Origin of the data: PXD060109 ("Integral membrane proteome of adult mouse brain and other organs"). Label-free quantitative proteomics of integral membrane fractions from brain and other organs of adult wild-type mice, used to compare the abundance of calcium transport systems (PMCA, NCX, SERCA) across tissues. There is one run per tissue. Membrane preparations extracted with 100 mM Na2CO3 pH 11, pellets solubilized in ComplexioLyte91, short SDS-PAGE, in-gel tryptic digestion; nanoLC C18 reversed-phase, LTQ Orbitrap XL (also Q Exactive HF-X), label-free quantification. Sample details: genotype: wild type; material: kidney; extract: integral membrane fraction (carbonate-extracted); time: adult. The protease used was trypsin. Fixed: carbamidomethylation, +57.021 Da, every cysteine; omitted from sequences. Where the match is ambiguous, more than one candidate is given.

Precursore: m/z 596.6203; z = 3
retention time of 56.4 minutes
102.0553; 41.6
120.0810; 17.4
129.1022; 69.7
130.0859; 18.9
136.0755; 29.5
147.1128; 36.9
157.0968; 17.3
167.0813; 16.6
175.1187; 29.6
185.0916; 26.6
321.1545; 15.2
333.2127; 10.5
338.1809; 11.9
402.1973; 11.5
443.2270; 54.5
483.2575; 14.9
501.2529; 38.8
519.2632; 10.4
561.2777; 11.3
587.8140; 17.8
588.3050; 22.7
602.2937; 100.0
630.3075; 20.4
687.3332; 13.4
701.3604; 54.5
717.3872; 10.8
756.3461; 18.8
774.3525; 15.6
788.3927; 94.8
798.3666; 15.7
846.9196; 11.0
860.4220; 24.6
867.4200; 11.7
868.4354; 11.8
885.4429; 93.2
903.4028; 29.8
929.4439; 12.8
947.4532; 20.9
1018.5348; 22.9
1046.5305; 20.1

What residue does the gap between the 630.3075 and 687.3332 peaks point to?
A residue mass of 57.0215, that of glycine (G), matches the observed gap of 57.0257.

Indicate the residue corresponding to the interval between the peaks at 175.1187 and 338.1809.
With a residue mass of 163.0633, tyrosine (Y) matches the gap of 163.0622.

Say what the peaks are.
[(102.0553, "imm. E"), (136.0755, "imm. Y"), (157.0968, "int(PS-CO)"), (167.0813, "int(PS-H2O)"), (175.1187, "y(1)"), (185.0916, "int(PS)"), (321.1545, "y(2)-NH3"), (338.1809, "y(2)"), (402.1973, "b(4)"), (443.2270, "y(7)++"), (483.2575, "b(5)-H2O"), (602.2937, "y(4)"), (630.3075, "b(6)"), (687.3332, "b(7)"), (701.3604, "y(5)"), (756.3461, "b(8)-H2O"), (774.3525, "b(8)"), (788.3927, "y(6)"), (798.3666, "b(15)-H2O++"), (885.4429, "y(7)"), (903.4028, "b(9)")]

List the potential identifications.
{"SGEKVEGSEPSVTYYR": "99%"}

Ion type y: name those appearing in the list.
y1, y2, y4, y5, y6 and y7.

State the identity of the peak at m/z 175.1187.
The peak at m/z 175.1187 comes from y(1), that is, the last residue (R), charge 1+.